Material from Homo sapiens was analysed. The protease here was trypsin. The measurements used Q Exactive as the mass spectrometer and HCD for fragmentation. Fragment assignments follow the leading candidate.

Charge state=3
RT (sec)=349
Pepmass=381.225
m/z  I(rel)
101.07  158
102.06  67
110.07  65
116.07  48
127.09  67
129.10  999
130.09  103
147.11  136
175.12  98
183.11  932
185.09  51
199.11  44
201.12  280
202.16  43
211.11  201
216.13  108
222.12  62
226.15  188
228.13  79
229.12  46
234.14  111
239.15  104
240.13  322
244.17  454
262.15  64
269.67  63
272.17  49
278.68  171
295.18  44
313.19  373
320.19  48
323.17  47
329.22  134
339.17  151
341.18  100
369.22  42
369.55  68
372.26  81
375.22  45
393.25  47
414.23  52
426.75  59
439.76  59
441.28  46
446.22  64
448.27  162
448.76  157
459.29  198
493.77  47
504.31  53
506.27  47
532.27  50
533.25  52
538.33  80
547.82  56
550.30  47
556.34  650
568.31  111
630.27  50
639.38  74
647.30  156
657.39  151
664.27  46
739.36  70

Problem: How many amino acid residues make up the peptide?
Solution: Its length is 10 residues.

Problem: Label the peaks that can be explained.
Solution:
| m/z | ion |
|---|---|
| 101.07 | imm. Q |
| 102.06 | a1 |
| 129.10 | y1-18 |
| 130.09 | y1-17 |
| 147.11 | y1 |
| 201.12 | a2 |
| 211.11 | b2-18 |
| 226.15 | y2-18 |
| 229.12 | b2 |
| 244.17 | y2 |
| 269.67 | y5-18^2 |
| 278.68 | y5^2 |
| 295.18 | int. PSK-18 |
| 313.19 | int. PSK |
| 320.19 | y6-18^2 |
| 339.17 | b3-18 |
| 372.26 | y3 |
| 375.22 | precursor-18^3 |
| 393.25 | y7^2 |
| 414.23 | int. KTPS |
| 441.28 | y4-18 |
| 448.27 | y8-18^2 |
| 448.76 | y8-17^2 |
| 459.29 | y4 |
| 538.33 | y5-18 |
| 556.34 | y5 |
| 568.31 | b5-18 |
| 639.38 | y6-18 |
| 657.39 | y6 |

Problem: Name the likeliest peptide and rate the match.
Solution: EVQKTPSKPK (0.99)

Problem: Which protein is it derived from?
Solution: Triadin (TRDN, Q13061), residues 239 to 248.

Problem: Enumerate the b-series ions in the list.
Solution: b2.